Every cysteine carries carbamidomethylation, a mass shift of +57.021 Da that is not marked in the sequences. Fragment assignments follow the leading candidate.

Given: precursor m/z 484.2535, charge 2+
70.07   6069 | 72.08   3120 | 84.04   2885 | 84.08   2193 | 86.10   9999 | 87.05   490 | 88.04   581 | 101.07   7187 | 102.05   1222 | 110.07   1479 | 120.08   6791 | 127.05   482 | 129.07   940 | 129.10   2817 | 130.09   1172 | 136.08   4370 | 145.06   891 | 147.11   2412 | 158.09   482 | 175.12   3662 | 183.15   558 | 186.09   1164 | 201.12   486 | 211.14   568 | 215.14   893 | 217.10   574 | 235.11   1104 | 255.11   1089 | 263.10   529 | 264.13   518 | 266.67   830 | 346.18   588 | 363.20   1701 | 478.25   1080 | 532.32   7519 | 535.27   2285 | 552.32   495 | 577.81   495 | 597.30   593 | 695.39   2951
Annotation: L/I immonium at 86.10; y4 at 532.32; Q immonium at 101.07; F immonium at 120.08; P immonium at 70.07; Y immonium at 136.08; y1 at 175.12; y5 at 695.39; Q-NH3 immonium at 84.04; b3-H2O at 255.11; b2 at 145.06; y4^2+ at 266.67; PI internal at 211.14; PI-CO internal at 183.15; y1-NH3 at 158.09; b2-H2O at 127.05
Candidates:
  GSQYPIFR - 99%
PTMs: none | Molecular formula: C45H66N12O12 | Monoisotopic mass: 966.4923 Da | Matched intensity: 66% | Backbone bonds with an ion: 4 of 7 | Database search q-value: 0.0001 | Protein: Thrombospondin type-1 domain-containing protein 4 (THSD4, Q6ZMP0) | Protein's organism: Homo sapiens | Neutral mass: 966.492 Da | Stretches of unproven order: G1-S2, P5-F7

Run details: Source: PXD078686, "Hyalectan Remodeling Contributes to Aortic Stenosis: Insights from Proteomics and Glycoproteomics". Organism: Homo sapiens. Human aortic valve leaflets from heart transplant donors (controls) and from patients with calcific aortic valve disease, the latter split into noncalcified and calcified regions, were profiled by extracellular matrix proteomics to study hyalectan remodelling. This dataset holds the guanidine hydrochloride (core matrisome) extracts. Sample conditions: material: aortic valve leaflet; extract: 4 M guanidine hydrochloride extract (core matrisome), deglycosylated. For digestion, trypsin was used. Note that the data were acquired on Q Exactive HF with HCD fragmentation.